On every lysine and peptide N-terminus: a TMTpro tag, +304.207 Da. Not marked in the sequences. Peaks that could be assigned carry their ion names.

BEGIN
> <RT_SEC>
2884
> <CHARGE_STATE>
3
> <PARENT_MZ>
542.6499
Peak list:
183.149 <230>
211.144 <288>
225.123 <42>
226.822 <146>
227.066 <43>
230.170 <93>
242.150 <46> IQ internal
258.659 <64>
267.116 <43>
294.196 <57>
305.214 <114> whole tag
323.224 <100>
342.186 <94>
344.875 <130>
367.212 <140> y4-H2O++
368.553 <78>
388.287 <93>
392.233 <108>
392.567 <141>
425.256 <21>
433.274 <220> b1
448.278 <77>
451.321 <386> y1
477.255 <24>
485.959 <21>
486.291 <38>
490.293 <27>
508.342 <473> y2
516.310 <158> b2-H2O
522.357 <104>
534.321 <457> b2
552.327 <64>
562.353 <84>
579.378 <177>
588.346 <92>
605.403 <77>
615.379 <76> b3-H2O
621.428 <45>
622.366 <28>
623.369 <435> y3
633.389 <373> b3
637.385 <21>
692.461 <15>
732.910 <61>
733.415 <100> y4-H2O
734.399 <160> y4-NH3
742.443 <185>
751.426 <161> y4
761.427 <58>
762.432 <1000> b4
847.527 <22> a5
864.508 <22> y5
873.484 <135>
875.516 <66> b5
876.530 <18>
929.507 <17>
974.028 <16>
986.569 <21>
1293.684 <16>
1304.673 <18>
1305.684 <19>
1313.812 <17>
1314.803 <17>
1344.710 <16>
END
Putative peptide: QTVEIQDGK
Estimated confidence: 0.99
Modifications: only the fixed ones | Calculated mass: 1624.9281 Da | Backbone bonds with an ion: 8 of 8 | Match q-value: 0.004 | Precursor neutral mass: 1624.928 Da | Order taken from the database: none

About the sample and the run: Protease used: trypsin. The instrument used was Orbitrap Fusion Lumos.